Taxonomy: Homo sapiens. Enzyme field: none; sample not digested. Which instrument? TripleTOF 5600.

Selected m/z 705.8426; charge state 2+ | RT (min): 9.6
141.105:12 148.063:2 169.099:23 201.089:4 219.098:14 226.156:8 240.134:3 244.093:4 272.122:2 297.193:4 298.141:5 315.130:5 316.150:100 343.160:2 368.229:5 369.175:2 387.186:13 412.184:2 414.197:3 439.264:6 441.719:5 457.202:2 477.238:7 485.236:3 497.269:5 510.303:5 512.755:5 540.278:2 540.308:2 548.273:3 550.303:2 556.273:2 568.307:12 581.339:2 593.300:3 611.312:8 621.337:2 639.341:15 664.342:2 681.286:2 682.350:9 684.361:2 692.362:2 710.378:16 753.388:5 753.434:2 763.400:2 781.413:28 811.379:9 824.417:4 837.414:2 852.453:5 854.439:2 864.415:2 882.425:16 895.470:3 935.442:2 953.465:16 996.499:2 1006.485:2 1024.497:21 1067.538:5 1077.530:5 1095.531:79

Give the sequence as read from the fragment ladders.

Neutral precursor mass: 1409.671 Da, from m/z 705.8426 at charge 2+.

Reading from the C-terminal end, the y series starts at water plus a proton (19.018):
y1 148.063: +129.045 = E
y2 219.098: +71.035 = A
y3 316.150: +97.052 = P
y4 387.186: +71.036 = A
Delta (MH+ - last y): 1023.49 = a stretch that the mass alone does not identify

Reading the b ions from the N-terminus, with a proton (1.007) as the start:
b(n) 244.093: +243.086 = possibly D + Q, or E + N, or G + W (order not shown)
b(n) 315.130: +71.037 = A
b(n) 412.184: +97.054 = P
b(n) 540.278: +128.094 = K
b(n) 611.312: +71.034 = A
b(n) 682.350: +71.038 = A
b(n) 811.379: +129.029 = E
b(n) 882.425: +71.046 = A
b(n) 953.465: +71.040 = A
b(n) 1024.497: +71.032 = A
b(n) 1095.531: +71.034 = A
Whole peptide (MH+, less water) minus the last b ion: 297.14 = a stretch that the mass alone does not identify

The steps fix [gap 243.086]APKAAEAAAAPAE, where a mass stands for residues that they leave open.

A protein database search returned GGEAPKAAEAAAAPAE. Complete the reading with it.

243.086: GGE, 243.086 by calculation
Its calculated mass is 1409.679 Da, and the precursor gives 1409.671.

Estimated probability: 99%
Peak labels:
141.105	internal AP-CO
148.063	y1
169.099	internal AP
201.089	y2-H2O
219.098	y2
226.156	internal PK
240.134	internal AAP
244.093	b3
272.122	internal AAE
297.193	internal APK
298.141	y3-H2O
315.130	b4
316.150	y3
343.160	internal AAEA
368.229	internal APKA
369.175	y4-H2O
387.186	y4
412.184	b5
441.719	b10²⁺
477.238	b11²⁺
497.269	internal PKAAE
512.755	b12²⁺
540.278	b6
548.273	b13²⁺
568.307	internal PKAAEA
593.300	b7-H2O
611.312	b7
664.342	b8-H2O
682.350	b8
811.379	b9
854.439	a10
864.415	b10-H2O
882.425	b10
935.442	b11-H2O
953.465	b11
996.499	a12
1006.485	b12-H2O
1024.497	b12
1067.538	a13
1077.530	b13-H2O
1095.531	b13